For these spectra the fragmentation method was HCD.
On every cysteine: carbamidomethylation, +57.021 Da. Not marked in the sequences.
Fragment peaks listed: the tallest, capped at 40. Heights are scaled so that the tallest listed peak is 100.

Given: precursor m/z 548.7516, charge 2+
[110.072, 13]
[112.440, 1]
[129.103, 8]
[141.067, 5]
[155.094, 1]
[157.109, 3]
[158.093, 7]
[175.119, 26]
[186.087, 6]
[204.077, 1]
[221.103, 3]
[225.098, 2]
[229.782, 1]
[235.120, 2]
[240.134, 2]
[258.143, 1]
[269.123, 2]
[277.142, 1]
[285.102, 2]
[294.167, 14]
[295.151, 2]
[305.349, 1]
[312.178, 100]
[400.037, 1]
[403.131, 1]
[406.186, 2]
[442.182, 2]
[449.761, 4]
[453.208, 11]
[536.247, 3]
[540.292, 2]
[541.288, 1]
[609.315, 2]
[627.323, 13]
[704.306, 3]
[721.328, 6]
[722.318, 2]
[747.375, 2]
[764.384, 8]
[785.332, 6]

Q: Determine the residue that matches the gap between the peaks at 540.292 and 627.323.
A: A difference of 87.031 is observed; it matches serine (S), residue mass 87.032.

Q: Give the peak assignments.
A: 110.07 [imm. H] | 157.11 [y_1-H2O] | 158.09 [a_2] | 175.12 [y_1] | 186.09 [b_2] | 225.10 [internal-HS] | 269.12 [b_3-CH4SO] | 285.10 [internal-M[+15.9949]H] | 294.17 [y_2-H2O] | 295.15 [y_2-NH3] | 312.18 [y_2] | 406.19 [b_4-CH4SO] | 453.21 [internal-HSLD] | 540.29 [y_4] | 609.32 [y_5-H2O] | 627.32 [y_5] | 721.33 [b_7-CH4SO] | 764.38 [y_6] | 785.33 [b_7]

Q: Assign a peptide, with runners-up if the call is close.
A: NAM[+15.9949]HSLDHR, 99%

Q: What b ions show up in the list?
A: b2 and b7.

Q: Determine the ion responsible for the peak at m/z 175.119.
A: The ion at m/z 175.119 is y_1, corresponding to the last residue (R), charge 1+.